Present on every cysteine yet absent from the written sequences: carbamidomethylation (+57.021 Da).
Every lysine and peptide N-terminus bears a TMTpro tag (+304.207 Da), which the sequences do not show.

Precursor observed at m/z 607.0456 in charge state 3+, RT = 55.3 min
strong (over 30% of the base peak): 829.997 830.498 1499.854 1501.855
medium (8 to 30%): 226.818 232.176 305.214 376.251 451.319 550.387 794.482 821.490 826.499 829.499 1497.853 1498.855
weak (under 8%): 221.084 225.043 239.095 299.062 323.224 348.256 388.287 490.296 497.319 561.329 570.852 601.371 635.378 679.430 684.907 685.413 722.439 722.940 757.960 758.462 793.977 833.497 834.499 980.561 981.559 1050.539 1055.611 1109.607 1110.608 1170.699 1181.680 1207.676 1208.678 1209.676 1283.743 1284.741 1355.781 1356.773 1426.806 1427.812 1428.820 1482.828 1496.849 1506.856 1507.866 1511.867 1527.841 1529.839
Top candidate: ANAKFEVK [0.99]
Modifications: only the fixed ones | Formula: C65[13C]21H142N14[15N]6O21 | Calculated monoisotopic mass: 1818.1185 Da | Intensity explained: 19% | Bond coverage: 7 of 7 | Order taken from the database: none
Ions assigned: 451.319 [y1], 550.387 [y2], 679.430 [y3], 826.499 [y4], 722.439 [y7^2], 376.251 [b1], 490.296 [b2], 561.329 [b3], 497.319 [b4^2], 570.852 [b5^2], 635.378 [b6^2], 684.907 [b7^2], 348.256 [a1], 601.371 [prec-NH3^3], 305.214 [cleaved tag], 685.413 [b7^2 M+1], 722.940 [y7^2 M+1]

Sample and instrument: Enzyme used for proteolysis: trypsin. The mass spectrometer was Orbitrap Fusion Lumos.